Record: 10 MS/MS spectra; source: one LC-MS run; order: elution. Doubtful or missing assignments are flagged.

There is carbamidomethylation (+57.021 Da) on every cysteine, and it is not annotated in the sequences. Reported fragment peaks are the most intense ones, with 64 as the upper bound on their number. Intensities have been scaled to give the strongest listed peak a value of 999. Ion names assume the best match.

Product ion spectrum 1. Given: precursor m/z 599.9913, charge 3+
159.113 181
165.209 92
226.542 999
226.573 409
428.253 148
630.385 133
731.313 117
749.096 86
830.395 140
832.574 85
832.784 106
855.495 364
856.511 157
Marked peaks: 159.113 -> a2, 428.253 -> y8^2, 630.385 -> y6, 830.395 -> b8, 855.495 -> y8
Proposed sequence: SVDGKDEVLPQEGIAIK
Conf.: probable
Precursor mass error: +0.0 ppm | Matched intensity: 32% | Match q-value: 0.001 | Taxon: Fervidobacterium pennivorans | Cleavage: one end was not made by the enzyme

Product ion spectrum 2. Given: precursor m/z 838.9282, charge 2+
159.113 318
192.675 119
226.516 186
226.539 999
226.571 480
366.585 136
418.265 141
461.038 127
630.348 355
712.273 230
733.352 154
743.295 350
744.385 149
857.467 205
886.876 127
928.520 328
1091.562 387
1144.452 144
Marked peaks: 159.113 -> a2, 418.265 -> y4, 630.348 -> y6, 744.385 -> y7, 857.467 -> y8, 928.520 -> y9, 1091.562 -> y10
Proposed sequence: SVDGNLYALNPDGTLK
Conf.: probable
Precursor mass error: +0.1 ppm | Matched intensity: 38% | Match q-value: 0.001 | Taxon: Fervidobacterium pennivorans | Cleavage: one end was not made by the enzyme

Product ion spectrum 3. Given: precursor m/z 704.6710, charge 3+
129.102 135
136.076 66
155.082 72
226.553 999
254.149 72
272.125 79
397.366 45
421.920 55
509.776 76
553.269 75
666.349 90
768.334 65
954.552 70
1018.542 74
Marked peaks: 129.102 -> a2, 136.076 -> imm(Y), 254.149 -> internal-PGV, 272.125 -> b3, 509.776 -> y10^2, 553.269 -> y5, 666.349 -> y6, 1018.542 -> y10
Proposed sequence: GVDVDQDYMAPGVVLTSAM[+15.9949]K
Conf.: possible

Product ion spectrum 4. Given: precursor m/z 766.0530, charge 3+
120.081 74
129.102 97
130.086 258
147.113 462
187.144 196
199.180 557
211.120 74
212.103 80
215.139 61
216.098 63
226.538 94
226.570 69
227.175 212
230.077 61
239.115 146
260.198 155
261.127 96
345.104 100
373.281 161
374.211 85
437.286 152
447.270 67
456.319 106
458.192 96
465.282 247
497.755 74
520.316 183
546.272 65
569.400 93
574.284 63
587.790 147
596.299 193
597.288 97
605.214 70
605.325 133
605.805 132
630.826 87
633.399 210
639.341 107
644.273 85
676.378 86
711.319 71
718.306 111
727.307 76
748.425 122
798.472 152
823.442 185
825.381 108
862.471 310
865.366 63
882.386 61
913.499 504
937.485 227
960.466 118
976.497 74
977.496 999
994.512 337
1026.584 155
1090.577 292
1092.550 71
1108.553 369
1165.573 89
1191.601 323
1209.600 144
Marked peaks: 497.755 -> y10^2, 546.272 -> y11-NH3^2, 825.381 -> b14^2, 937.485 -> y9, 960.466 -> b18^2, 976.497 -> y10-H2O, 977.496 -> y10-NH3, 994.512 -> y10, 1108.553 -> y11
Proposed sequence: IRAHAYDM[+15.9949]VINGYEVGGGSIR isolated at M+2
Conf.: possible

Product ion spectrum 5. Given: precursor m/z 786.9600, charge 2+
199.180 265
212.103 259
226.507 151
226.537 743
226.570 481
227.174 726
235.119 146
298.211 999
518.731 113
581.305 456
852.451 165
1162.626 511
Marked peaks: 199.180 -> a2, 212.103 -> internal-PN, 227.174 -> b2, 235.119 -> internal-PH, 298.211 -> b3, 581.305 -> y6, 852.451 -> y9, 1162.626 -> y12
Proposed sequence: LLALPNVVATPHIGAS
Conf.: probable
Precursor mass error: +1.2 ppm | Matched intensity: 70% | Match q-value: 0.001 | Taxon: Fervidobacterium pennivorans | Cleavage: one end was not made by the enzyme

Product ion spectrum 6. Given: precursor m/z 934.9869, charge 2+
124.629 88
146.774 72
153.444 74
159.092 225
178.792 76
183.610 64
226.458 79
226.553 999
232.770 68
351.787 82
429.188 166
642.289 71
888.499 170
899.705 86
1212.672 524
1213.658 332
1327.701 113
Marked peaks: 159.092 -> imm(W), 429.188 -> b3, 888.499 -> y8, 1212.672 -> y11, 1327.701 -> y12
Proposed sequence: WNQIDPNLPARDIVAF
Conf.: probable
Precursor mass error: +0.6 ppm | Matched intensity: 36% | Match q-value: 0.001 | Taxon: Fervidobacterium pennivorans | Cleavage: one end was not made by the enzyme

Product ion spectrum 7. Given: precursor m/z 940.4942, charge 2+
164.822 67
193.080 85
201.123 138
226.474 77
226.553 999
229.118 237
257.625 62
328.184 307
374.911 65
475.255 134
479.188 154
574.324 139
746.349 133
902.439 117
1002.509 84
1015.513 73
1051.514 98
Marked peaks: 193.080 -> y2, 201.123 -> a2, 229.118 -> b2, 328.184 -> b3, 475.255 -> b4, 479.188 -> internal-PHED, 574.324 -> b5, 1051.514 -> y10
Proposed sequence: DIVFVVGVPHEDPAVISS
Conf.: probable
Precursor mass error: +0.6 ppm | Matched intensity: 44% | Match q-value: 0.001 | Taxon: Fervidobacterium pennivorans | Cleavage: one end was not made by the enzyme

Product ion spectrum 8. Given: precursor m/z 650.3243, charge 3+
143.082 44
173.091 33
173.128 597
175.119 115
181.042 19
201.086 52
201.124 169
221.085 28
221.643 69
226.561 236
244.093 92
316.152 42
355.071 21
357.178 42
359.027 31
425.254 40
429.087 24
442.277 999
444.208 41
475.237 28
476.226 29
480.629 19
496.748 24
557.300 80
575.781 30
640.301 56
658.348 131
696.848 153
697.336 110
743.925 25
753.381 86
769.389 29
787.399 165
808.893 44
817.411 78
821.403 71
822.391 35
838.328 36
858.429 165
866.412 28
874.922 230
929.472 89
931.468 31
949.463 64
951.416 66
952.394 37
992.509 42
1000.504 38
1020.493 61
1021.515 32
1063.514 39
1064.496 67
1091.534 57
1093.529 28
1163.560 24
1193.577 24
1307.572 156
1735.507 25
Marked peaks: 143.082 -> internal-AA, 173.091 -> internal-AE-CO, 173.128 -> a2, 175.119 -> y1, 201.086 -> internal-AE, 201.124 -> b2, 221.643 -> y4^2, 244.093 -> internal-DQ, 316.152 -> b3, 357.178 -> internal-LDQ, 425.254 -> y4-NH3, 442.277 -> y4, 444.208 -> b4, 557.300 -> b5, 640.301 -> y12^2, 658.348 -> y6, 696.848 -> y13^2, 753.381 -> y14^2, 769.389 -> y7-H2O, 787.399 -> y7, 808.893 -> y15-NH3^2, 817.411 -> y15^2, 821.403 -> b7, 858.429 -> y8, 866.412 -> y16-NH3^2, 874.922 -> y16^2, 929.472 -> y9, 931.468 -> y17^2, 949.463 -> b8, 992.509 -> a9, 1000.504 -> y10, 1020.493 -> b9, 1091.534 -> b10
Proposed sequence: SLDQLIEQAAAETDPAVR with a sodium ion in place of a proton (+21.982 Da) (unlocalised)
Conf.: probable
Taxon: Fervidobacterium pennivorans

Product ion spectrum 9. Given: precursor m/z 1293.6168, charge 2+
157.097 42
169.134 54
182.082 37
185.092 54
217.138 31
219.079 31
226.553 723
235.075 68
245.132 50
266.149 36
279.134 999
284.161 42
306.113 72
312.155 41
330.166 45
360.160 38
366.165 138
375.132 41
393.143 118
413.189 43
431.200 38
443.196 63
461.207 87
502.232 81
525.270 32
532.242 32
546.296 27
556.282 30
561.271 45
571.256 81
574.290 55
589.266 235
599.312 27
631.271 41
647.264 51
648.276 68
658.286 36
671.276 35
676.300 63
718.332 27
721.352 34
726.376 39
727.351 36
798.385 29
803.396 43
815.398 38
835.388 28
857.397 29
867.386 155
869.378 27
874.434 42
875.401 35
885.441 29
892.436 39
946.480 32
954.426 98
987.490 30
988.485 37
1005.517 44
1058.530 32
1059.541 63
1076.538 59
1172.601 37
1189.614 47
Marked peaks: 157.097 -> internal-SP-CO, 182.082 -> y1, 185.092 -> internal-SP, 217.138 -> a2, 219.079 -> internal-M[+15.9949]A, 235.075 -> internal-SM[+15.9949], 245.132 -> b2, 266.149 -> internal-SPV-H2O, 279.134 -> y2, 284.161 -> internal-SPV, 306.113 -> internal-SM[+15.9949]A, 312.155 -> internal-IDT-H2O, 330.166 -> internal-IDT, 360.160 -> b3, 366.165 -> y3, 393.143 -> internal-SM[+15.9949]AS, 443.196 -> b4-H2O, 461.207 -> b4, 502.232 -> internal-PVSM[+15.9949]A, 546.296 -> a5, 556.282 -> b5-H2O, 574.290 -> b5, 589.266 -> internal-PVSM[+15.9949]AS, 671.276 -> y6, 721.352 -> b6, 803.396 -> y8-CH4SO, 835.388 -> b7, 867.386 -> y8, 875.401 -> b8-NH3, 892.436 -> b8, 954.426 -> y9, 987.490 -> b9-H2O, 988.485 -> b9-NH3, 1005.517 -> b9, 1058.530 -> b10-H2O, 1076.538 -> b10, 1172.601 -> b11-NH3, 1189.614 -> b11
Proposed sequence: MIDTLFNGLAIEQWSPVSM[+15.9949]ASPY
Conf.: confident
Precursor mass error: +0.3 ppm | Matched intensity: 64% | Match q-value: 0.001 | Taxon: Fervidobacterium pennivorans | Cleavage: one end was not made by the enzyme

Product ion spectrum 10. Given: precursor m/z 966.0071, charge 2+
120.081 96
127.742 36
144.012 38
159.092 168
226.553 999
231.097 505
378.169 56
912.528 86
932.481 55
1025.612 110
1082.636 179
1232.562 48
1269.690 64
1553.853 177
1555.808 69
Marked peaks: 120.081 -> imm(F), 159.092 -> imm(W), 231.097 -> y2, 378.169 -> y3, 912.528 -> b8, 1025.612 -> b9, 1082.636 -> b10, 1553.853 -> b14
Proposed sequence: RGELPVFILGWVADFPD
Conf.: probable
Precursor mass error: +0.4 ppm | Matched intensity: 51% | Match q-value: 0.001 | Taxon: Fervidobacterium pennivorans | Cleavage: one end was not made by the enzyme

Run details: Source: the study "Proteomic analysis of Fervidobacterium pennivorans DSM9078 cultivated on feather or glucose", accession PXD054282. Derived from Fervidobacterium pennivorans DSM 9078. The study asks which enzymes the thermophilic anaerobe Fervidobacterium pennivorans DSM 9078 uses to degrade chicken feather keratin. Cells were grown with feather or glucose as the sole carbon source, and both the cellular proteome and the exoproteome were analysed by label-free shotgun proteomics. Sample conditions: strain: DSM 9078; genome: CP003260. The protease here was trypsin. MS used: Orbitrap Exploris 480.